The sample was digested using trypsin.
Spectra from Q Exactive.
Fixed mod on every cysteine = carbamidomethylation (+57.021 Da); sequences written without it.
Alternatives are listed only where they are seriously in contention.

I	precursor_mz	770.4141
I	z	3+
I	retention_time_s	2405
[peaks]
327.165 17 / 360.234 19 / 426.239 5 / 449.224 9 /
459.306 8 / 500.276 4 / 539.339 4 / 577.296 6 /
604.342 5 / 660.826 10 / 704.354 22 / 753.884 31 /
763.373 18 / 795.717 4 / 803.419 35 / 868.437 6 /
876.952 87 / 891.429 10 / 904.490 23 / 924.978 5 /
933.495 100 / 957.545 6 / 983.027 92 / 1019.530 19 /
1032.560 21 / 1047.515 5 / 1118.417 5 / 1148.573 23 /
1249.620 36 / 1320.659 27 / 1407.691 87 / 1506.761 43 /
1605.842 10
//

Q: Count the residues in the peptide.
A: Number of residues: 21.

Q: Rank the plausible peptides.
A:
  GSTVVLFVVSATEKQWQSSQK (confidence 99%)

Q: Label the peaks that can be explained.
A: 327.17 b4-H2O | 426.24 b5-H2O | 577.30 y5 | 704.35 y12^2+ | 753.88 y13^2+ | 763.37 y6 | 803.42 y14^2+ | 868.44 y15-NH3^2+ | 876.95 y15^2+ | 891.43 y7 | 924.98 y16-NH3^2+ | 933.50 y16^2+ | 983.03 y17^2+ | 1019.53 y8 | 1032.56 y18^2+ | 1148.57 y9 | 1249.62 y10 | 1320.66 y11 | 1407.69 y12 | 1506.76 y13 | 1605.84 y14